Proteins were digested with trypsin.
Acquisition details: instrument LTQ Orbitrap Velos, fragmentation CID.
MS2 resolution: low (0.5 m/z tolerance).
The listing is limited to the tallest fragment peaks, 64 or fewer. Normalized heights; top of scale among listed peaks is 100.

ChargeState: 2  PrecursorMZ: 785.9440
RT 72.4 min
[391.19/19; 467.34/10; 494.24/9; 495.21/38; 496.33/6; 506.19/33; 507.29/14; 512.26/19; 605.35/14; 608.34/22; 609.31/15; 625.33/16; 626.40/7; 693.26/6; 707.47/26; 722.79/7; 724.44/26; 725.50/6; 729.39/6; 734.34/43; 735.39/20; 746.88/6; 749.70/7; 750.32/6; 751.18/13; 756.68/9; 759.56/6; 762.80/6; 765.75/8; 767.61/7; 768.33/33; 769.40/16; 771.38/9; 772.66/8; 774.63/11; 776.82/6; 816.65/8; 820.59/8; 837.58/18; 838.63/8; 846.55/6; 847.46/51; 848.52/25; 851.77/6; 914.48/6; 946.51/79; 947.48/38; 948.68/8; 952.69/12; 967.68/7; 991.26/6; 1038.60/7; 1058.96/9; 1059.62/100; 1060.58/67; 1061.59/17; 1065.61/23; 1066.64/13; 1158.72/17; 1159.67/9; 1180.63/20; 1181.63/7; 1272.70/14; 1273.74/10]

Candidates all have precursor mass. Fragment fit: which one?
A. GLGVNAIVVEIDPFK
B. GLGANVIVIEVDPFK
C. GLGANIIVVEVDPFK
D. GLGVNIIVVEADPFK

The answer is B.

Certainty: very strong
Peak annotations:
391.19 y3
494.24 b6-H2O
495.21 b6-NH3
496.33 b6-NH3+i
506.19 y4
507.29 y4+i
512.26 b6
605.35 y5
608.34 b7-NH3
625.33 b7
626.40 b7+i
707.47 b8-NH3
724.44 b8
725.50 b8+i
734.34 y6
735.39 y6+i
820.59 b9-NH3
837.58 b9
838.63 b9+i
847.46 y7
848.52 y7+i
946.51 y8
947.48 y8+i
1059.62 y9
1060.58 y9+i
1065.61 b11
1066.64 b11+i
1158.72 y10
1159.67 y10+i
1180.63 b12
1181.63 b12+i
1272.70 y11
1273.74 y11+i